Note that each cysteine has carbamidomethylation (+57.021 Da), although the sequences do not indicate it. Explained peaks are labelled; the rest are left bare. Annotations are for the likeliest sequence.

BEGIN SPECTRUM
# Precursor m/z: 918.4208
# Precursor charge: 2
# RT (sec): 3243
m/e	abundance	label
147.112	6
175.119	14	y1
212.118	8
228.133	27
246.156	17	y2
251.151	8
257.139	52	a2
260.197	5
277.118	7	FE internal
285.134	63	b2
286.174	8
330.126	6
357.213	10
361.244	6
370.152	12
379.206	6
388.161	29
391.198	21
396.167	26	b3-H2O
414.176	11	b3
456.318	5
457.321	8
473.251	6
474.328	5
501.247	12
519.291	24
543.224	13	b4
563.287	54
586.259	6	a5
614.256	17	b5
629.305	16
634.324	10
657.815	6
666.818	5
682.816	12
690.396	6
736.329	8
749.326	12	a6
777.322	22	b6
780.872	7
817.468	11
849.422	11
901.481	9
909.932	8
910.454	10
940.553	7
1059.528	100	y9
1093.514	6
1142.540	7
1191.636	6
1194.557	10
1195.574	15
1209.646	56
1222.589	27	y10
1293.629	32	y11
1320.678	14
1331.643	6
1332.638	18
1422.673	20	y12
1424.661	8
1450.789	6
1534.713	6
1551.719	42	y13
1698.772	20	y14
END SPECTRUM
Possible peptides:
  HFEEAYPNCTVLEAR (99%)
PTMs: only the fixed ones; Formula: C80H118N22O26S; Error: -2.1 ppm; Explained intensity: 48%; Bond coverage: 8 of 14; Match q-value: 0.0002; Protein match: Mechanosensitive cation channel TMEM63B (TMEM63B, Q5T3F8); Stretches of unproven order: P7-E13

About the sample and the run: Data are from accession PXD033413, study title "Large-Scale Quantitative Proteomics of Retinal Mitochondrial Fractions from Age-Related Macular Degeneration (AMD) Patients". This one is from Homo sapiens. For digestion, trypsin was used. What were the spectra measured on? Orbitrap Fusion Lumos.